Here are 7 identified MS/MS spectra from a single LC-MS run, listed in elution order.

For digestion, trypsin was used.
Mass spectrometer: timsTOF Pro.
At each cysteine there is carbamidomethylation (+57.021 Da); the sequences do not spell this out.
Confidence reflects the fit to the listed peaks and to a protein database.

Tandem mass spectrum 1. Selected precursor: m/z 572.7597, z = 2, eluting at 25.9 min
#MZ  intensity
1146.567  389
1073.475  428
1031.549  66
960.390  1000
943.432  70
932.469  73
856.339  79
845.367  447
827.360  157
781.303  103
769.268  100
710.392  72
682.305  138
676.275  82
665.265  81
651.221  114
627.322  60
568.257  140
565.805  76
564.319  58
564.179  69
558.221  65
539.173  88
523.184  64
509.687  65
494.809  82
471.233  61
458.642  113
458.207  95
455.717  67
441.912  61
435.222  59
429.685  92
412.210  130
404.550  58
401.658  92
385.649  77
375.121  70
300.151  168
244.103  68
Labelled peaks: y4 = 568.257, y5 = 682.305, y6 = 845.367, y7 = 960.390, y8 = 1073.475, b3 = 300.151, y5-NH3 = 665.265, y6-H2O = 827.360
First choice: ALDYNEEYK - very high
Modifications: none | Chemical formula: C51H73N11O19 | Matched intensity: 48% | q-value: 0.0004 | Measured neutral mass: 1143.505 Da

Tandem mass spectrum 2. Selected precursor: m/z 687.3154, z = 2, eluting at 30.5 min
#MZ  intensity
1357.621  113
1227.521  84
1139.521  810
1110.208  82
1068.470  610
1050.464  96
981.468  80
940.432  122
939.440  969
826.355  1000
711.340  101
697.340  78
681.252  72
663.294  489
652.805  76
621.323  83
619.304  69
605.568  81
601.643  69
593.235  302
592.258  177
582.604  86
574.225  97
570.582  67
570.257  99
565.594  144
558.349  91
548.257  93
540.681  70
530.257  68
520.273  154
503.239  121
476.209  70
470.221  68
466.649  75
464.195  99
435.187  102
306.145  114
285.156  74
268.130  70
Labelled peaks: y4 = 464.195, y5 = 592.258, y6 = 663.294, y7 = 826.355, y8 = 939.440, y8²⁺ = 470.221, y9 = 1068.470, y10 = 1139.521, y10²⁺ = 570.257, b3 = 306.145, b4 = 435.187, b6 = 711.340, b11 = 1227.521, y9-H2O = 1050.464, b5-H2O = 530.257
First choice: AYAELYAQDDSK - very high
Modifications: none | Chemical formula: C60H88N14O23 | Matched intensity: 67% | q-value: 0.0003 | Measured neutral mass: 1372.616 Da

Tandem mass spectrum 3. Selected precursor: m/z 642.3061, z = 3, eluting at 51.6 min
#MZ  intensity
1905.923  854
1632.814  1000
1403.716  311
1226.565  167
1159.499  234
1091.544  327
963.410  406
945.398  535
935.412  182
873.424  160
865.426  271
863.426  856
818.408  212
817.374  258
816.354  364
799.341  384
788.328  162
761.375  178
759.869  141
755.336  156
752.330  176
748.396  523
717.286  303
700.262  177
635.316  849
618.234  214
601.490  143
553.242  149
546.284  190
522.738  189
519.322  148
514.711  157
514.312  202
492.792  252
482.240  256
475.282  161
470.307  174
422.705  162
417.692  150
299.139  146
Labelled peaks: y5 = 475.282, y6 = 635.316, y7 = 748.396, y8 = 863.426, y10 = 1091.544, y10²⁺ = 546.284, y13 = 1403.716, y14²⁺ = 759.869, y15 = 1632.814, b7²⁺ = 417.692, b8 = 963.410, b6-H2O = 717.286, b7-H2O = 816.354, b8-H2O = 945.398, b9-H2O²⁺ = 522.738, b10-H2O = 1159.499, b13-H2O²⁺ = 752.330, a8 = 935.412
First choice: EYNDRGVEVDICALGSK - very high
Modifications: only the fixed ones | Chemical formula: C80H129N23O30S | Matched intensity: 58% | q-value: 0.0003 | Measured neutral mass: 1923.896 Da

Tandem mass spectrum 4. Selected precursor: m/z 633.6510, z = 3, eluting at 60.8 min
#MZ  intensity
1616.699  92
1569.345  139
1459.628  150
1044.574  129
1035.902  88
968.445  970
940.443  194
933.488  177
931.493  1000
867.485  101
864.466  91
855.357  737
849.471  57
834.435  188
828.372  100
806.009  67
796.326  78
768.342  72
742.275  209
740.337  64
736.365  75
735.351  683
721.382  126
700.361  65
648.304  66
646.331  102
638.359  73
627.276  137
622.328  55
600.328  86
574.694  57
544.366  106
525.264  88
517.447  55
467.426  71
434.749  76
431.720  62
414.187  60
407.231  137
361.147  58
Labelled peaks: y3 = 407.231, y7 = 834.435, y8 = 931.493, y9 = 1044.574, b3 = 361.147, b6 = 742.275, b7 = 855.357, b8 = 968.445, y5-CH4SO = 600.328, y5-H2O = 646.331, y8-CH4SO = 867.485, int. PVAQE = 525.264
First choice: SLCEHDLIPVAQELM(+15.99)K - high
Modifications: oxidation on M15 | Chemical formula: C81H135N21O27S2 | Matched intensity: 55% | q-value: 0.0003 | Measured neutral mass: 1897.931 Da

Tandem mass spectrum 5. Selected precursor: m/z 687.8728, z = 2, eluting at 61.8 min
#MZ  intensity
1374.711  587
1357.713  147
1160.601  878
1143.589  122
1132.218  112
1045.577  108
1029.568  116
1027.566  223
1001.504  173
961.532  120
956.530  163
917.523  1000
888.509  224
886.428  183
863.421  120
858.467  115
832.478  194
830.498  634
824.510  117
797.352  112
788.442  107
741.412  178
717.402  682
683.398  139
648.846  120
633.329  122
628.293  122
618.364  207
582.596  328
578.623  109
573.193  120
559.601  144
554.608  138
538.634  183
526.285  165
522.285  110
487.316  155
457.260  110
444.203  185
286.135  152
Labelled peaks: y4 = 487.316, y6 = 717.402, y7 = 830.498, y8 = 917.523, y9 = 1045.577, y10 = 1160.601, b9 = 1001.504, y9-H2O = 1027.566, y10-NH3 = 1143.589, int. LDQS = 444.203, int. LTEL = 457.260
First choice: TLDQSLTELVQK - very high
Modifications: none | Chemical formula: C59H103N15O22 | Matched intensity: 47% | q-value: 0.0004 | Measured neutral mass: 1373.731 Da

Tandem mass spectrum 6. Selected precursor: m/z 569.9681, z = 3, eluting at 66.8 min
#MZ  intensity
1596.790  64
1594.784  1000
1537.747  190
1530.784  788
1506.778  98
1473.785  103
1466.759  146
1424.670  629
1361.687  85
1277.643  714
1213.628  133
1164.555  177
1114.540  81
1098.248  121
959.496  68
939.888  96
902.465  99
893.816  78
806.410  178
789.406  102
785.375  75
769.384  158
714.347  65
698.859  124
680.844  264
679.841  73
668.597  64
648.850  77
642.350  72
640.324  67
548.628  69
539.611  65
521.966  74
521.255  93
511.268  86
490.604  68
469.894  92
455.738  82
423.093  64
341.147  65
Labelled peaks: y9 = 1164.555, y10 = 1277.643, y11 = 1424.670, y12 = 1537.747, y12²⁺ = 769.384, y13 = 1594.784, y13-CH4SO = 1530.784, p-CH4SO³⁺ = 548.628
First choice: IGLM(+15.99)LDM(+15.99)TLRDIER - high
Modifications: oxidation on M4 and oxidation on M7 | Chemical formula: C71H126N20O24S2 | Matched intensity: 55% | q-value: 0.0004 | Measured neutral mass: 1706.882 Da

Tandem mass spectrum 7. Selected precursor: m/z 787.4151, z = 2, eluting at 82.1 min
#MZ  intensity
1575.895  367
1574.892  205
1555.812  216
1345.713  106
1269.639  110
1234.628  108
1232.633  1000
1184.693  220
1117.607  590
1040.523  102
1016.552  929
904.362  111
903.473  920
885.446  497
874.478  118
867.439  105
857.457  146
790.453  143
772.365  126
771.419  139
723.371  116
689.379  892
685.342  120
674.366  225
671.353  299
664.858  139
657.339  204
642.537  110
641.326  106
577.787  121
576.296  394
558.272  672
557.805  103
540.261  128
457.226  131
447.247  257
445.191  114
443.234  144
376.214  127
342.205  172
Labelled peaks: y4 = 376.214, y5 = 447.247, y6 = 576.296, y7 = 689.379, y9 = 903.473, y10 = 1016.552, y11 = 1117.607, y12 = 1232.633, y13 = 1345.713, b3 = 342.205, b4 = 457.226, b5 = 558.272, b6 = 671.353, b8 = 885.446, b12 = 1269.639, y8-NH3 = 771.419, y9-H2O²⁺ = 443.234, y13-NH3²⁺ = 664.858, b5-H2O = 540.261, b8-H2O = 867.439, a8 = 857.457, int. DIDT = 445.191
First choice: LDIDTLDVLEAAGTK - very high
Modifications: none | Chemical formula: C68H116N16O26 | Matched intensity: 74% | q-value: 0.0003 | Measured neutral mass: 1572.816 Da